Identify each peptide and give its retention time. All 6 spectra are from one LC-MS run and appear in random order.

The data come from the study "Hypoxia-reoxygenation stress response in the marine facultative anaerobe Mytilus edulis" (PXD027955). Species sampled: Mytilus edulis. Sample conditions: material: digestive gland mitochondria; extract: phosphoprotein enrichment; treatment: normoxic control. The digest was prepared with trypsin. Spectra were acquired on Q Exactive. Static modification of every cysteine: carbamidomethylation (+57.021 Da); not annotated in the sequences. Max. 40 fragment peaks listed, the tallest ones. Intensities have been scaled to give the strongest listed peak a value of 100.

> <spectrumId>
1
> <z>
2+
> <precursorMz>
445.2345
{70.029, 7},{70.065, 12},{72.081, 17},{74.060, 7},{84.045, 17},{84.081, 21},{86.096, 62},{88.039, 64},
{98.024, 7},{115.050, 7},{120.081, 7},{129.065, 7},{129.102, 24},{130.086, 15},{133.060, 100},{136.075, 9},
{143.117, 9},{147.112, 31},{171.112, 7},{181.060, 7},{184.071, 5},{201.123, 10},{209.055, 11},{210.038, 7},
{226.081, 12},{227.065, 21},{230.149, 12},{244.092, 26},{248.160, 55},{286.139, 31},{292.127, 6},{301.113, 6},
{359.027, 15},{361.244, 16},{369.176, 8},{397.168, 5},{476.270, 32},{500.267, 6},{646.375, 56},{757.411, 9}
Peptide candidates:
1. DQGIDITK	almost certain
Fragment matches: y1 = 147.112, y2 = 248.160, y3 = 361.244, y4 = 476.270, y6 = 646.375, b2 = 244.092, b3 = 301.113, y1-H2O = 129.102, y1-NH3 = 130.086, y2-H2O = 230.149, y7-NH3 = 757.411, b2-H2O = 226.081, b2-NH3 = 227.065, b4-NH3 = 397.168, a1 = 88.039, internal GI-CO = 143.117, internal GI = 171.112, internal GID = 286.139, T immonium = 74.060, Q-NH3 immonium = 84.045, K-NH3 immonium = 84.081, L/I immonium = 86.096
RT (min): 49.0

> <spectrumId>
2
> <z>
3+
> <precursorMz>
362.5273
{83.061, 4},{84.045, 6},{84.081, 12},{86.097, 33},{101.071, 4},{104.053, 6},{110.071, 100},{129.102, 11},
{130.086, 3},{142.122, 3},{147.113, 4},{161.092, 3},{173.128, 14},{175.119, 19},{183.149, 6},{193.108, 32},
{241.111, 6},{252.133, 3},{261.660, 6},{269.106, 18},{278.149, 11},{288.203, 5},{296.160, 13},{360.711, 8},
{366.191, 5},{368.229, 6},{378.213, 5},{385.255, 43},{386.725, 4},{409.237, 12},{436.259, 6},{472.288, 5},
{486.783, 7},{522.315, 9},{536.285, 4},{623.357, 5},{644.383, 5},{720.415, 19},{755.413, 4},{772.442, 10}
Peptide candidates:
1. HMPPTHPIR	almost certain
Fragment matches: y1 = 175.119, y2 = 288.203, y3 = 385.255, y4 = 522.315, y4²⁺ = 261.660, y5 = 623.357, y6 = 720.415, y6²⁺ = 360.711, y7²⁺ = 409.237, b2 = 269.106, y3-NH3 = 368.229, a2 = 241.111, internal PPT-H2O = 278.149, internal PPT = 296.160, L/I immonium = 86.097, M immonium = 104.053, H immonium = 110.071
RT (min): 12.4

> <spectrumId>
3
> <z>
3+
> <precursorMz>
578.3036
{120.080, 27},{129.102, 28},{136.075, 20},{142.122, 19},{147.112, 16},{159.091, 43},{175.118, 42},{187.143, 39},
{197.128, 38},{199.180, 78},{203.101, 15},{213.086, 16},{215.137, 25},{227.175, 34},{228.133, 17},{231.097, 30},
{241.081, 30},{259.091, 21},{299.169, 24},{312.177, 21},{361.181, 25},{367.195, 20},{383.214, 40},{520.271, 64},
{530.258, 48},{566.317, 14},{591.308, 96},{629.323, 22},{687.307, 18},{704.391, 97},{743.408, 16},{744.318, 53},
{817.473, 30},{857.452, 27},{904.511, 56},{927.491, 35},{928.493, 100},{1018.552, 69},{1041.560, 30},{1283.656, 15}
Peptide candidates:
1. LTEEELNSLIAHAHR	almost certain
Fragment matches: y1 = 175.118, y2 = 312.177, y3 = 383.214, y4 = 520.271, y5 = 591.308, y6 = 704.391, y7 = 817.473, y8 = 904.511, y9 = 1018.552, y10²⁺ = 566.317, b2 = 215.137, b2-H2O = 197.128, a2 = 187.143, internal LI-CO = 199.180, internal TE-CO = 203.101, internal TE-H2O = 213.086, internal LI = 227.175, internal LN = 228.133, internal TE = 231.097, internal EE-H2O = 241.081, internal EE = 259.091
RT (min): 85.7

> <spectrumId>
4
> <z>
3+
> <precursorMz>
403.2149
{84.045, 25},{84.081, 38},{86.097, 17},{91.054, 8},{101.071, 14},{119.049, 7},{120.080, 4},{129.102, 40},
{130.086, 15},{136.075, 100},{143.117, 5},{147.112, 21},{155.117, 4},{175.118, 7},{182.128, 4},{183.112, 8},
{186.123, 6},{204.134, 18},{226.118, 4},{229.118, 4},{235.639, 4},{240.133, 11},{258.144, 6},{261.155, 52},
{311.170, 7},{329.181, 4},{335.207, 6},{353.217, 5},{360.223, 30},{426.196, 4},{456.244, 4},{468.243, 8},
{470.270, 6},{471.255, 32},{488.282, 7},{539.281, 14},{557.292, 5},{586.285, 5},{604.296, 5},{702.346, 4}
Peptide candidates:
1. EKLDAYQVGGK	almost certain
Fragment matches: y1 = 147.112, y2 = 204.134, y3 = 261.155, y4 = 360.223, y5 = 488.282, b2 = 258.144, b5 = 557.292, y1-H2O = 129.102, y1-NH3 = 130.086, y2-H2O = 186.123, y5-NH3 = 471.255, b2-H2O = 240.133, b3-H2O = 353.217, b4-H2O = 468.243, b5-H2O = 539.281, b6-H2O = 702.346, internal LD = 229.118, E-H2O immonium = 84.045, K-NH3 immonium = 84.081, L/I immonium = 86.097, Q immonium = 101.071, Y immonium = 136.075
RT (min): 38.6

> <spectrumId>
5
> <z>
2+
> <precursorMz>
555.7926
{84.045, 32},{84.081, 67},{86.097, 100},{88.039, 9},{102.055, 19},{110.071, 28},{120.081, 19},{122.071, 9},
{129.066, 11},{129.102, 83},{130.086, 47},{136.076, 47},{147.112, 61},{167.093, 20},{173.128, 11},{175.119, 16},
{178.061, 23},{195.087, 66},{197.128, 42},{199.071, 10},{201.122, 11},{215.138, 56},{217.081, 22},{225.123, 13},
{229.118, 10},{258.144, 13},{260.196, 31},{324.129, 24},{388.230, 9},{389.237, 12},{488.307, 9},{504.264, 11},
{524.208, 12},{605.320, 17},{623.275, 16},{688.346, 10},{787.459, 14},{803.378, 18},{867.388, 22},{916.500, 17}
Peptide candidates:
1. GHEAEVLDLK	almost certain
Fragment matches: y1 = 147.112, y2 = 260.196, y4 = 488.307, y7 = 787.459, y8 = 916.500, b2 = 195.087, b3 = 324.129, b5 = 524.208, b6 = 623.275, y1-H2O = 129.102, y1-NH3 = 130.086, a2 = 167.093, internal EV-CO = 201.122, internal EV = 229.118, E-H2O immonium = 84.045, K-NH3 immonium = 84.081, L/I immonium = 86.097, D immonium = 88.039, E immonium = 102.055, H immonium = 110.071
RT (min): 51.8

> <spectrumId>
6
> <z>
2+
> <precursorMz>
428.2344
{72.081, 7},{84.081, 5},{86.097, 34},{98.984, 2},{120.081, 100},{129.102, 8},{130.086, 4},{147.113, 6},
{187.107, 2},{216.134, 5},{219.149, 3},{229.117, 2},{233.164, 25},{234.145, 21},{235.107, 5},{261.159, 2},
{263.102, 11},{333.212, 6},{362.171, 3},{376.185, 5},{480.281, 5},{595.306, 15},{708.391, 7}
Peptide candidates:
1. FLDFVSK	almost certain
Fragment matches: y1 = 147.113, y2 = 234.145, y3 = 333.212, y4 = 480.281, y5 = 595.306, y6 = 708.391, b2 = 261.159, b3 = 376.185, y1-H2O = 129.102, y1-NH3 = 130.086, y2-H2O = 216.134, a2 = 233.164, internal VS = 187.107, internal LD = 229.117, internal DF-CO = 235.107, internal DF = 263.102, internal DFV = 362.171, V immonium = 72.081, K-NH3 immonium = 84.081, L/I immonium = 86.097, F immonium = 120.081
RT (min): 90.5